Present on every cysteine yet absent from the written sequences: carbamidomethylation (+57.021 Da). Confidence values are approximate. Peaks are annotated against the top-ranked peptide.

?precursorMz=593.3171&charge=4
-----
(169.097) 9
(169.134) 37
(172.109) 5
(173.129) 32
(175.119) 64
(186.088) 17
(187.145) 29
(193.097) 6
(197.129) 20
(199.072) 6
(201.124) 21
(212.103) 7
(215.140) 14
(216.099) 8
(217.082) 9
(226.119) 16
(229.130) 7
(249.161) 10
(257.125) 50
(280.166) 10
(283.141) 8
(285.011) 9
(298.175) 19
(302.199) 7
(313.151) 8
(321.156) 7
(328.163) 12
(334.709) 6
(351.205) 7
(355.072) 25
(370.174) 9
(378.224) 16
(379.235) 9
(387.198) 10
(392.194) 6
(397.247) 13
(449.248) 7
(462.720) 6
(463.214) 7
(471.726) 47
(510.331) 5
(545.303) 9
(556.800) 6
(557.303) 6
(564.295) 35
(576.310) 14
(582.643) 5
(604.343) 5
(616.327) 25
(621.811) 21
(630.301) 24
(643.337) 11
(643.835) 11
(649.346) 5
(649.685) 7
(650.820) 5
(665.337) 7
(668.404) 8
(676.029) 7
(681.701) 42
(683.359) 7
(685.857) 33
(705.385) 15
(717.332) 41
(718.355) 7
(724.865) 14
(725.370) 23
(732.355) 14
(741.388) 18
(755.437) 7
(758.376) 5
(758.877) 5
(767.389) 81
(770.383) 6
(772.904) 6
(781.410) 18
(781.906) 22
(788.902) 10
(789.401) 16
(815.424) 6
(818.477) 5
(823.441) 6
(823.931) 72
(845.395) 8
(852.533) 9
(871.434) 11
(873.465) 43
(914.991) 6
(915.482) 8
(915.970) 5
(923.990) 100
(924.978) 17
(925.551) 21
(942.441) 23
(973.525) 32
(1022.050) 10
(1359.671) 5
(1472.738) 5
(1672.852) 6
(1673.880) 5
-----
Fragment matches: 175.12 is y1, 387.20 is y3, 557.30 is y5, 741.39 is y7, 449.25 is y8²⁺, 564.30 is y10²⁺, 621.81 is y11²⁺, 685.86 is y12²⁺, 767.39 is y13²⁺, 823.93 is y14²⁺, 873.47 is y15²⁺, 582.64 is y15³⁺, 923.99 is y16²⁺, 616.33 is y16³⁺, 973.53 is y17²⁺, 649.35 is y17³⁺, 1022.05 is y18²⁺, 681.70 is y18³⁺, 705.39 is y19³⁺, 257.13 is b3, 328.16 is b4, 576.31 is b16³⁺, 370.17 is y3-NH3, 758.38 is y13-H2O²⁺, 758.88 is y13-NH3²⁺, 914.99 is y16-H2O²⁺, 915.48 is y16-NH3²⁺, 229.13 is a3, 169.10 is int AP, 169.13 is int PV-CO, 173.13 is int VT-CO, 186.09 is int GQ, 197.13 is int PV, 199.07 is int DT-H2O, 201.12 is int VT, 217.08 is int DT, 280.17 is int PVT-H2O, 298.18 is int PVT, 397.25 is int PVTV, 510.33 is int PVTVI, 649.69 is y17³⁺ isotope
Top hit: AGQAPVTVIYKDTERPSGIPDR (99%)
Formula: C103H168N30O34 | Precursor error: +2.3 ppm | Intensity explained: 58% | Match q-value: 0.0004 | Protein match: Immunoglobulin V-set domain-containing protein (A0A452QB30) | Position in protein: 31-52

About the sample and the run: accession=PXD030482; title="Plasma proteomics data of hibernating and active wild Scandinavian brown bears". The sample is from Ursus arctos arctos. Proteins were cut into peptides with trypsin. For these measurements the instrument was Q Exactive HF and fragmentation was done by HCD.